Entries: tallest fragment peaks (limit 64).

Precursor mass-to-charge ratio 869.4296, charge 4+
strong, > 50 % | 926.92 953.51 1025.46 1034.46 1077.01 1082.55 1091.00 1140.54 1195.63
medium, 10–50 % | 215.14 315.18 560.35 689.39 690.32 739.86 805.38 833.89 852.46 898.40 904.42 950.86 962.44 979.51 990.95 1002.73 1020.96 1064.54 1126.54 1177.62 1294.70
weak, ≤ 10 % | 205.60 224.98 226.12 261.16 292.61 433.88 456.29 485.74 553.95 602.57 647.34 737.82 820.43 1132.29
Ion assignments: b3 = 315.18, y4-NH3 = 456.29, y5 = 560.35, y6 = 689.39, b6 = 690.32, b13++ = 739.86, b14++ = 805.38, b15++ = 833.89, y7 = 852.46, b16++ = 898.40, b8 = 904.42, b17++ = 926.92, y8 = 953.51, b18++ = 962.44, b19++ = 990.95, b20-H2O++ = 1025.46, b20++ = 1034.46, y9-H2O = 1064.54, y9 = 1082.55, b21++ = 1091.00, b22++ = 1140.54, y10-H2O = 1177.62, y10 = 1195.63, y11 = 1294.70
First choice: ASRPYDVDRDGFVMGEGAGSLVIETYESAVKR (firm, 99%)
Matched intensity: 79%; Protein: 3-oxoacyl-[acyl-carrier-protein] synthase 2 (fabF, Q8KAN8); Precursor neutral mass: 3473.689 Da; Order not fixed by the main ion series: A1-R3, P4-D6, V7-D8, R9-V13, S28-R32

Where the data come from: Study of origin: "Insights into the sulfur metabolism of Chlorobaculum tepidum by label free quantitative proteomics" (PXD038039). In terms of species, the sample is from Chlorobaculum tepidum TLS. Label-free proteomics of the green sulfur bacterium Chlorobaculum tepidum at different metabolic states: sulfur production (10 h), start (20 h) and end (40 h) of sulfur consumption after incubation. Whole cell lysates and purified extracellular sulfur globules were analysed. Sample details: material: whole cell lysate; time: 20 hours post incubation. The proteins were cleaved with trypsin. Spectra were acquired by HCD fragmentation.